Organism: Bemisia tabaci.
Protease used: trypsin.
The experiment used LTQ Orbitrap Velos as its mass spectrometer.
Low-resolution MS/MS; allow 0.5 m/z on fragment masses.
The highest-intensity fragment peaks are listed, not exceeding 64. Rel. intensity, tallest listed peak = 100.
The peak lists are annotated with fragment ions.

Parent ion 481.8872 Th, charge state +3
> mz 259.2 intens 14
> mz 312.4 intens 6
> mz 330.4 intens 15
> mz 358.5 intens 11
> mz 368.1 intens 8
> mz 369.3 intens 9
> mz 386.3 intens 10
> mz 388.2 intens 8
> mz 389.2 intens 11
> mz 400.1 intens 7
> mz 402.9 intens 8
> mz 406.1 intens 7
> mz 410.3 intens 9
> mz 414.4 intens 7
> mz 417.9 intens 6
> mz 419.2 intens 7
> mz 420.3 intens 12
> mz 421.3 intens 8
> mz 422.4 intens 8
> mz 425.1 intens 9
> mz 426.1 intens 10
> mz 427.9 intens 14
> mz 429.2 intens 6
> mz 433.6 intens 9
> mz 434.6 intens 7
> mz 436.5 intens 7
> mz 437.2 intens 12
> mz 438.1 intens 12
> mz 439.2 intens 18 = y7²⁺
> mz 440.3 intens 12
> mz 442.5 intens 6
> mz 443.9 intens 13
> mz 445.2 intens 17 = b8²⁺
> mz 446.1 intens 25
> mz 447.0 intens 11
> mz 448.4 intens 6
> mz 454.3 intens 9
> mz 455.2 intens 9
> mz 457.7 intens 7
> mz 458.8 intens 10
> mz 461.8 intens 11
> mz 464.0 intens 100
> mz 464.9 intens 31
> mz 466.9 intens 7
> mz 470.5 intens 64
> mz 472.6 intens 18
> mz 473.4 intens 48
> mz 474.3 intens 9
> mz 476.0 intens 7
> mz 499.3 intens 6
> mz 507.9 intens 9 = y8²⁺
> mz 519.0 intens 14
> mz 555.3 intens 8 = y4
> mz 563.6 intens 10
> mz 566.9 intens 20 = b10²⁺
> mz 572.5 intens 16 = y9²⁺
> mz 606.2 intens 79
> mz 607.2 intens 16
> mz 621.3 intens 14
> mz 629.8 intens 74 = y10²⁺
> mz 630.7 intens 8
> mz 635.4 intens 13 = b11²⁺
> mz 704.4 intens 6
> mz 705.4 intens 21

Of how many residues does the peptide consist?
12 residues in total.

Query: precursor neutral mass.
M = (m/z − 1.00728) × 3 = 1442.640 Da.

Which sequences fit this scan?
1. GQDEHKGHNEHR (near certain, 99%)

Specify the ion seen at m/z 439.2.
Ion: y7²⁺. m/z: 439.2. Corresponds to the last 7 residues (KGHNEHR), charge 2+.

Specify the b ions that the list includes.
b8, b10 and b11.

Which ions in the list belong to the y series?
y4, y7, y8, y9 and y10.

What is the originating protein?
Uncharacterized protein (BEMITA_LOCUS13451, A0A9P0AID0), residues 154 to 165.